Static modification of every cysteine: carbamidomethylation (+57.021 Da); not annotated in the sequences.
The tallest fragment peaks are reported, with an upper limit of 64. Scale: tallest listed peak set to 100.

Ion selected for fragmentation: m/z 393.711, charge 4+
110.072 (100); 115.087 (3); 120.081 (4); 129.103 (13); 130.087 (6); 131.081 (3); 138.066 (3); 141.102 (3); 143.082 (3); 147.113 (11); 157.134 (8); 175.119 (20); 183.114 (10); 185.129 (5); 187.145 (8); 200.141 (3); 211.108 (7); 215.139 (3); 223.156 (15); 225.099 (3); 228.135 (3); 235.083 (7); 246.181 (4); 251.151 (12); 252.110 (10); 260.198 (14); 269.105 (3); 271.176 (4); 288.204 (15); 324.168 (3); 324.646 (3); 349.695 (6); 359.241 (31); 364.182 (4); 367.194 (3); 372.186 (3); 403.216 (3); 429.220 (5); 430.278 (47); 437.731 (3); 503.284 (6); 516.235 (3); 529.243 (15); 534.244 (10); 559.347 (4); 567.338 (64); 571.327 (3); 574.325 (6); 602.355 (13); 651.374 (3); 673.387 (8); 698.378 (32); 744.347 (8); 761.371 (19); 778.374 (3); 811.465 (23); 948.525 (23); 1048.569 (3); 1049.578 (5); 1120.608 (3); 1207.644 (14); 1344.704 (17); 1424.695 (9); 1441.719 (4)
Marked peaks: 175.119 y1 | 288.204 y2 | 359.241 y3 | 430.278 y4 | 567.338 y5 | 698.378 y6 | 349.695 y6^2+ | 811.465 y7 | 948.525 y8 | 1049.578 y9 | 1120.608 y10 | 1207.644 y11 | 403.216 y11^3+ | 1344.704 y12 | 228.135 b2 | 761.371 b7 | 437.731 b8^2+ | 271.176 y2-17 | 1441.719 y13-17 | 211.108 b2-17 | 744.347 b7-17 | 372.186 b7-18^2+ | 429.220 b8-17^2+ | 200.141 a2 | 115.087 int AA-28 | 143.082 int AA | 157.134 int AL-28 | 185.129 int AL | 223.156 int HL-28 | 225.099 int HS | 251.151 int HL | 252.110 int NH | 269.105 int MH | 110.072 immonium H
Interpretation: LNHSATHLMHAALR
Match confidence: 0.99
Modified residues: none
Elemental formula: C67H110N24O18S
Calculated mass: 1570.8151 Da
Share of listed intensity explained: 74%

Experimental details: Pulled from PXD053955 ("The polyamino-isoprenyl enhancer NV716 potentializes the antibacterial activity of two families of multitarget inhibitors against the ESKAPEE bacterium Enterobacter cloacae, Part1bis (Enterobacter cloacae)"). Organism: Enterobacter cloacae. The sample: strain: ATCC 23355; material: cell lysate; extract: streptavidin enrichment of click-labelled proteins. The enzyme used for digestion was trypsin. Mass spectrometer: Q Exactive Plus. Fragments with a clear isotope pattern were recalculated as singly charged ions.